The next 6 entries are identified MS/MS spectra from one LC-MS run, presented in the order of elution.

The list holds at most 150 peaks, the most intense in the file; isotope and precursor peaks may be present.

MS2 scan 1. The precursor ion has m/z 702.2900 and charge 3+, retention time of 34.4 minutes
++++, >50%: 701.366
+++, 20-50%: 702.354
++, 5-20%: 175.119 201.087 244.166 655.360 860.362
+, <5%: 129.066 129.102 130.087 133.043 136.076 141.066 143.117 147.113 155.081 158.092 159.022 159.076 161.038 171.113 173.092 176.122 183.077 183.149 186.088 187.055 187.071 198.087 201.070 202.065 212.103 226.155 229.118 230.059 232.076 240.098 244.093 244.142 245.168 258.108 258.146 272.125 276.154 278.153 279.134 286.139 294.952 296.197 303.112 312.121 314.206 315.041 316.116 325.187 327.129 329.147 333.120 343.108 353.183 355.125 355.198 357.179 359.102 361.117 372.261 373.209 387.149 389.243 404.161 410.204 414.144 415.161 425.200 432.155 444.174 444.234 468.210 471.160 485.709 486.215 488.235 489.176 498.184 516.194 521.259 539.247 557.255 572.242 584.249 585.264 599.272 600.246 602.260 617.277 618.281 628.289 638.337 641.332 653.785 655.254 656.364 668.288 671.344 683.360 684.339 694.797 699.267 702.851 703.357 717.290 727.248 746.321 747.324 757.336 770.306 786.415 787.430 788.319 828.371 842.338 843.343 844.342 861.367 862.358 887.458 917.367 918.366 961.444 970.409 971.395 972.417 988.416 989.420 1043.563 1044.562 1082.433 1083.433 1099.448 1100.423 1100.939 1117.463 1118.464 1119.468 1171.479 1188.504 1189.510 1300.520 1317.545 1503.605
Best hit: C[Carbamidomethyl]AEAGLDAEAEQNEEDEPK
Confidence in the match: very likely, 90%
Protein match: G protein-activated inward rectifier potassium channel 4 (KCNJ5, P48544)
Identified fragments: AG internal (129.07); y1-H2O (129.10); y1-NH3 (130.09); a1 (133.04); GL-CO internal (143.12); y1 (147.11); DA-CO internal (159.08); GL internal (171.11); AE-CO internal (173.09); AE-H2O internal (183.08); DA internal (187.07); AE internal (201.09); y2-H2O (226.16); LD internal (229.12); b2 (232.08); EQ-H2O internal (240.10); NE internal (244.09); y2 (244.17); y2 13C (245.17); EQ internal (258.11); AEA internal (272.13); GLD internal (286.14); DAE internal (316.12); AEQ internal (329.15); a3 (333.12); b3-H2O (343.11); y3-H2O (355.20); AGLD internal (357.18); b3 (361.12); y3 (373.21); DAEA internal (387.15); a4 (404.16); b4-H2O (414.14); b4 (432.16); y8-H2O^2 (485.71); y4 (488.24); b5 (489.18); b6-H2O (584.25); y5-H2O (599.27); y5-NH3 (600.25); b6 (602.26); y5 (617.28); y5 13C (618.28); y12^2 (694.80); b7 (717.29); y6 (746.32); y6 13C (747.32); b8 (788.32); y7-NH3 (843.34); y7-NH3 13C (844.34); y7 (860.36); y7 13C (861.37); b9 (917.37); b9 13C (918.37); y8-NH3 (971.40); y10-NH3 (1171.48); y10 (1188.50); y10 13C (1189.51); y11-NH3 (1300.52); y11 (1317.55); y13 (1503.61)

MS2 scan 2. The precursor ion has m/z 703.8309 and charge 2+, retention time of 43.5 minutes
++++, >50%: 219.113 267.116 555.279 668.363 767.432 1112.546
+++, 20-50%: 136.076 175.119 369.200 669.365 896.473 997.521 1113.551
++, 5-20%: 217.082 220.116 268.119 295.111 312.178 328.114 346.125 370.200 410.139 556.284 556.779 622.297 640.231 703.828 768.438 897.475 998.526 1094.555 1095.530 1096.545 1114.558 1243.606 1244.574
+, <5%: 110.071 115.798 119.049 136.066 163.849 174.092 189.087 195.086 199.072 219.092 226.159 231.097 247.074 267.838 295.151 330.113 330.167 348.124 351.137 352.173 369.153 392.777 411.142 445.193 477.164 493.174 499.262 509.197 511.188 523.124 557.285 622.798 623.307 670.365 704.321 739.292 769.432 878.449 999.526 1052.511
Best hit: YMDTEVLWGHR
Confidence in the match: near certain, 99%
Protein match: G protein-activated inward rectifier potassium channel 4 (KCNJ5, P48544)
Identified fragments: imm(H) (110.07); imm(Y) (136.08); y1 (175.12); DT-CO internal (189.09); GH internal (195.09); DT-H2O internal (199.07); DT internal (217.08); TE internal (231.10); MD internal (247.07); a2 (267.12); a2 13C (268.12); b2 (295.11); y2-NH3 (295.15); y2 (312.18); DTE-H2O internal (328.11); MDT-H2O internal (330.11); TEV internal (330.17); DTE internal (346.13); MDT internal (348.12); y3-NH3 (352.17); y3 (369.20); y3 13C (370.20); b3 (410.14); b3 13C (411.14); DTEV internal (445.19); MDTE internal (477.16); b4-H2O (493.17); y8^2 (499.26); b4 (511.19); y4 (555.28); y4 13C (556.28); y9^2 (556.78); y9^2 13C (557.29); y10^2 (622.30); y10^2 13C (622.80); b5 (640.23); y5 (668.36); y5 13C (669.37); y5 13C2 (670.37); parent^2 (703.83); b6 (739.29); y6 (767.43); y6 13C (768.44); y7 (896.47); y7 13C (897.48); y8 (997.52); y8 13C (998.53); y8 13C2 (999.53); y9-NH3 (1095.53); y9 (1112.55); y9 13C (1113.55); y9 13C2 (1114.56)

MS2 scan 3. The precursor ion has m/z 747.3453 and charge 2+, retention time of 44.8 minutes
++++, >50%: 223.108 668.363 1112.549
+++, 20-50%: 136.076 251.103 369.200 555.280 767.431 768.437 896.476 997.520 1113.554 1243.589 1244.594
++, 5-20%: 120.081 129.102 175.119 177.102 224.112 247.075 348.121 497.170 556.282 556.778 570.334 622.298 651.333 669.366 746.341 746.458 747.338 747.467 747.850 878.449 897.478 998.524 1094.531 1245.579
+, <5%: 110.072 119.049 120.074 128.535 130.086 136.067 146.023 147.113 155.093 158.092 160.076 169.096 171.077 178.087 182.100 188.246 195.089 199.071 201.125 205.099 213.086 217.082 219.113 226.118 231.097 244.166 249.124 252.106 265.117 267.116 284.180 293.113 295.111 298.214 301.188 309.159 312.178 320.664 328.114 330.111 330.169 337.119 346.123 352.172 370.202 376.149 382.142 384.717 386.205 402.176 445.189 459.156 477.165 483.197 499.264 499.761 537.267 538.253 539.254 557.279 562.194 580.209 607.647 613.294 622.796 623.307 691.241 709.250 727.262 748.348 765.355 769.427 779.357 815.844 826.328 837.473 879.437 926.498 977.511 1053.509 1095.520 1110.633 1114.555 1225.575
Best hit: SYMDTEVLWGHR
Confidence in the match: near certain, 99%
Protein match: G protein-activated inward rectifier potassium channel 4 (KCNJ5, P48544)
Identified fragments: imm(H) (110.07); imm(Y) (136.08); y1-NH3 (158.09); y1 (175.12); GH internal (195.09); DT-H2O internal (199.07); TE-H2O internal (213.09); DT internal (217.08); a2 (223.11); a2 13C (224.11); TE internal (231.10); MD internal (247.08); b2 (251.10); b2 13C (252.11); YM-CO internal (267.12); YM internal (295.11); y2 (312.18); DTE-H2O internal (328.11); MDT-H2O internal (330.11); TEV internal (330.17); DTE internal (346.12); MDT internal (348.12); y3-NH3 (352.17); y3 (369.20); y3 13C (370.20); b3 (382.14); MDTE internal (477.17); b4 (497.17); y8^2 (499.26); y8^2 13C (499.76); y4-H2O (537.27); y4-NH3 (538.25); y4 (555.28); y4 13C (556.28); b5-H2O (580.21); y10-H2O^2 (613.29); y10^2 (622.30); y10^2 13C (622.80); y5-NH3 (651.33); y5 (668.36); y5 13C (669.37); b6-H2O (709.25); b6 (727.26); y6 (767.43); y6 13C (768.44); b7 (826.33); y7 (896.48); y7 13C (897.48); y8 (997.52); y8 13C (998.52); y9-H2O (1094.53); y9-NH3 (1095.52); y9 (1112.55); y9 13C (1113.55); y9 13C2 (1114.56); y10-H2O (1225.58); y10 (1243.59); y10 13C (1244.59)

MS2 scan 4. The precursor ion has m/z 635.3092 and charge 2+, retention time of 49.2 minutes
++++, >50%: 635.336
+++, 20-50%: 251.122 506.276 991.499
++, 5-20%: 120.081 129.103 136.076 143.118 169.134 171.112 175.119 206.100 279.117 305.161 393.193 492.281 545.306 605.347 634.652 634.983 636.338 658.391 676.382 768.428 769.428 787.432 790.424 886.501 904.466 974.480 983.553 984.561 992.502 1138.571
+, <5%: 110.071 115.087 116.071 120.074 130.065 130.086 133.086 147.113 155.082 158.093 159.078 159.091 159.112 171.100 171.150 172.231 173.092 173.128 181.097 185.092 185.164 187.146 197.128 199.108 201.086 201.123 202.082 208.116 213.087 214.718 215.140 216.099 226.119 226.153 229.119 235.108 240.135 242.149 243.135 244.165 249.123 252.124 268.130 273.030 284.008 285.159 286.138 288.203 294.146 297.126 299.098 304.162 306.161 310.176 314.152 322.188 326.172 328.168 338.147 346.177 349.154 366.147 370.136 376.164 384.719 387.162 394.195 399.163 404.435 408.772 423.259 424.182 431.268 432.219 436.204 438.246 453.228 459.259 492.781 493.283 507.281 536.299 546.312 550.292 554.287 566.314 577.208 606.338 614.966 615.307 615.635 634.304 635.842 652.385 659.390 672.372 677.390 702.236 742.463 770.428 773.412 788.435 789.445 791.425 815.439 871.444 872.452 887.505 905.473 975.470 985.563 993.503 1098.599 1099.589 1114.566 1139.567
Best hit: MFSNNAVISMR
Confidence in the match: near certain, 99%
Protein match: G protein-activated inward rectifier potassium channel 4 (KCNJ5, P48544)
Identified fragments: imm(F) (120.08); AV-CO internal (143.12); y1-NH3 (158.09); AV internal (171.11); IS-CO internal (173.13); y1 (175.12); IS internal (201.12); SN internal (202.08); FS internal (235.11); a2 (251.12); a2 13C (252.12); b2 (279.12); y2 (306.16); FSN internal (349.15); b3 (366.15); y3-NH3 (376.16); SNNA internal (387.16); y3 (393.19); y3 13C (394.20); y4 (506.28); y4 13C (507.28); b5-NH3 (577.21); y5 (605.35); y6 (676.38); y6 13C (677.39); y7 (790.42); y7 13C (791.43); y8 (904.47); y8 13C (905.47); y9-NH3 (974.48); y9 (991.50); y9 13C (992.50); y9 13C2 (993.50); y10 (1138.57); y10 13C (1139.57)

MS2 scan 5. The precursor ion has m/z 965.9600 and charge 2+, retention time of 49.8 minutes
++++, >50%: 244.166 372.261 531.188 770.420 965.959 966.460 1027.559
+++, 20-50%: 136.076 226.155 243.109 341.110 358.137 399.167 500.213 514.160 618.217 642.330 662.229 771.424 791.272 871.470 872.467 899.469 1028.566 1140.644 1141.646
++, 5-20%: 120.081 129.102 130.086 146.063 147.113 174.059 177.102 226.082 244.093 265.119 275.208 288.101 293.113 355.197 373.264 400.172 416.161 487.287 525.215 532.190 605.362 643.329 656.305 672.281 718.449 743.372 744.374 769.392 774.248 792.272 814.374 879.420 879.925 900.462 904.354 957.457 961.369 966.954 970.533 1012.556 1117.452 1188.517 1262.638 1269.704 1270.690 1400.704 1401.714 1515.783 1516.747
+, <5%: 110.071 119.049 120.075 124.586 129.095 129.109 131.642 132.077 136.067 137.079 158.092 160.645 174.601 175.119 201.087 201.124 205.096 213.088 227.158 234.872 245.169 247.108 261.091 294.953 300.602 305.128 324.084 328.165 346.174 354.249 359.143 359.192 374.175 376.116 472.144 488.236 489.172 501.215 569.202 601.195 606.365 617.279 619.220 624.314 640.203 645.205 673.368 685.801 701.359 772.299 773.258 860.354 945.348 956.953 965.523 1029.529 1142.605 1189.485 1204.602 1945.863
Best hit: [Acetyl]-MNQDMEIGVTPWDPKK
Confidence in the match: near certain, 99%
Protein match: G protein-activated inward rectifier potassium channel 4 (KCNJ5, P48544)
Identified fragments: y1-H2O (129.10); y1-NH3 (130.09); a1 (146.06); y1 (147.11); b1 (174.06); VT internal (201.12); DP internal (213.09); PK internal (226.16); PK internal 13C (227.16); NQ internal (243.11); QD internal (244.09); ME internal (261.09); y2 (275.21); b2 (288.10); y3-H2O (354.25); GVTP internal (355.20); NQD internal (358.14); NQD internal 13C (359.14); y3 (372.26); y3 13C (373.26); MEI internal (374.18); DME internal (376.12); PWD internal (399.17); PWD internal 13C (400.17); b3 (416.16); y4 (487.29); TPWD internal (500.21); TPWD internal 13C (501.22); b4-NH3 (514.16); b4 (531.19); b4 13C (532.19); PWDPK internal (624.31); b5-NH3 (645.21); b5 (662.23); y5 (673.37); y6 (770.42); y6 13C (771.42); b6-H2O (773.26); b6-NH3 (774.25); b6 (791.27); b6 13C (792.27); y7 (871.47); y7 13C (872.47); b7 (904.35); parent-H2O^2 (956.95); parent-H2O^2 13C (957.46); b8 (961.37); parent^2 (965.96); parent^2 13C (966.46); parent^2 13C2 (966.95); y8 (970.53); y9 (1027.56); y9 13C (1028.57); y10 (1140.64); y10 13C (1141.65)

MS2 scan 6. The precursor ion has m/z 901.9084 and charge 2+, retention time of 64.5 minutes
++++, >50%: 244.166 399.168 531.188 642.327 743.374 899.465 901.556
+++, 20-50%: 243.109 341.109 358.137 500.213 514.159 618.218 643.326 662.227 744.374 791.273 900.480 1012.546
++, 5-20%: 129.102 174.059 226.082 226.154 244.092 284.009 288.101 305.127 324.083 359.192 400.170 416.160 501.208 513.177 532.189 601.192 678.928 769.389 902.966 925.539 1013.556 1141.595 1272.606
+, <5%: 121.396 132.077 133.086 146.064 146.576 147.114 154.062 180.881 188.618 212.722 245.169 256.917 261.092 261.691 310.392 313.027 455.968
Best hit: [Acetyl]-MNQDMEIGVTPWDPK
Confidence in the match: near certain, 99%
Protein match: G protein-activated inward rectifier potassium channel 4 (KCNJ5, P48544)
Identified fragments: y1-H2O (129.10); a1 (146.06); y1 (147.11); b1 (174.06); y2-H2O (226.15); NQ internal (243.11); QD internal (244.09); y2 (244.17); y2 13C (245.17); ME internal (261.09); b2 (288.10); NQD internal (358.14); y3 (359.19); PWD internal (399.17); PWD internal 13C (400.17); b3 (416.16); TPWD internal (500.21); b4-H2O (513.18); b4-NH3 (514.16); b4 (531.19); b4 13C (532.19); y5 (642.33); y5 13C (643.33); b5 (662.23); y6 (743.37); y6 13C (744.37); b6 (791.27); y8 (899.47); y9 (1012.55); y9 13C (1013.56); y10 (1141.60)

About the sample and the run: The sample derives from Homo sapiens. Fragmentation method: HCD.